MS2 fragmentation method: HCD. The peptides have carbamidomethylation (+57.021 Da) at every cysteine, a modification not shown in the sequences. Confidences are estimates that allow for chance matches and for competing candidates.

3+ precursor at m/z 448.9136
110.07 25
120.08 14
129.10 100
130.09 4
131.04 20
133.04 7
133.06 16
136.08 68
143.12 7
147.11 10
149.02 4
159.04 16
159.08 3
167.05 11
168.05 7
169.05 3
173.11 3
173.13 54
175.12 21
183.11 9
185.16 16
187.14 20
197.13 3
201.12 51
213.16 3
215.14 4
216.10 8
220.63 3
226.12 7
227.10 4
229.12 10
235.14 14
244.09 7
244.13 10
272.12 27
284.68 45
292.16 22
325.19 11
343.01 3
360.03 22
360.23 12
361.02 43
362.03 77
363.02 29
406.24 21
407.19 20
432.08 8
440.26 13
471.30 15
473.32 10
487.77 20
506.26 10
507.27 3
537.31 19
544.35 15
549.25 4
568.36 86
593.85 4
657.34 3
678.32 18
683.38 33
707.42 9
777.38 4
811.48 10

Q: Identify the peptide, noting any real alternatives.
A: [Carbamyl]-DLVYKDPARPK - confident

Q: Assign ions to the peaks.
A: y1-H2O at 129.10, y1-NH3 at 130.09, a1 at 131.04, imm Y at 136.08, y1 at 147.11, b1 at 159.04, a2 at 244.13, b2 at 272.12, y5²⁺ at 284.68, y7²⁺ at 406.24, internal-YKD at 407.19, y4 at 471.30, y8²⁺ at 487.77, y9²⁺ at 537.31, y5 at 568.36, y10²⁺ at 593.85, y6 at 683.38, b6 at 777.38, y7 at 811.48

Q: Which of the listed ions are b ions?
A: b1, b2 and b6.

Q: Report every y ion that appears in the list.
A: y1, y4, y5, y6, y7, y8, y9 and y10.

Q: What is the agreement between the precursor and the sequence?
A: The error is -0.6 ppm, given a calculated m/z of 448.9139.

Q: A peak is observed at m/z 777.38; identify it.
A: Identity of m/z 777.38: b6 - the first 6 residues (DLVYKD), charge 1+.